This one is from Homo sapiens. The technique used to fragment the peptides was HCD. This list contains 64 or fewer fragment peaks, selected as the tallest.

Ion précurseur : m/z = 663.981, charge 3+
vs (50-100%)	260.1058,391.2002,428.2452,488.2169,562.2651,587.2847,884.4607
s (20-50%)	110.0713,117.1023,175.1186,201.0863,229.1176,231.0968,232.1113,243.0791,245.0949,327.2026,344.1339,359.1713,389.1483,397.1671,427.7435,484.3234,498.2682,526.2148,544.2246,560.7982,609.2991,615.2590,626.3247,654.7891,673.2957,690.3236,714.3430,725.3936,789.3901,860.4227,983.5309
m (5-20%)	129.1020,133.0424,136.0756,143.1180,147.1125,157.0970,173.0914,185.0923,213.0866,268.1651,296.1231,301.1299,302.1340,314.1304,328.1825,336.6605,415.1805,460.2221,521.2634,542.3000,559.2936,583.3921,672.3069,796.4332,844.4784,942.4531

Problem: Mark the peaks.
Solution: y1 = 147.1125, y3 = 391.2002, y5 = 562.2651, y6 = 690.3236, y7 = 789.3901, y8 = 860.4227, b2 = 260.1058, b3 = 359.1713, b4 = 488.2169, b5 = 587.2847, y1-H2O = 129.1020, y3-CH4SO = 327.2026, y5-CH4SO = 498.2682, y6-CH4SO = 626.3247, y6-NH3 = 673.2957, y7-CH4SO = 725.3936, y8-CH4SO = 796.4332, a2 = 232.1113, a4 = 460.2221, a5 = 559.2936, internal TEA = 302.1340, internal C[Carbamidomethyl]VE = 389.1483, internal PSET = 415.1805, internal PSETE = 544.2246, internal PSETEA = 615.2590, C(cam) immonium = 133.0424

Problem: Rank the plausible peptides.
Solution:
1. VC[Carbamidomethyl]VEVPSETEAVQGNPM[Oxidation]K	very high, 99%

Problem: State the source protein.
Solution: Sodium channel regulatory subunit beta-3 (SCN3B, Q9NY72), residues 25 to 42.

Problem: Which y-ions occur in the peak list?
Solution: y1, y3, y5, y6, y7 and y8.

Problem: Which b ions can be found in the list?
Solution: b2, b3, b4 and b5.

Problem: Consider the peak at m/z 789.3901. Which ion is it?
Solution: The signal at m/z 789.3901 corresponds to y7, namely the last 7 residues (VQGNPMK), charge 1+.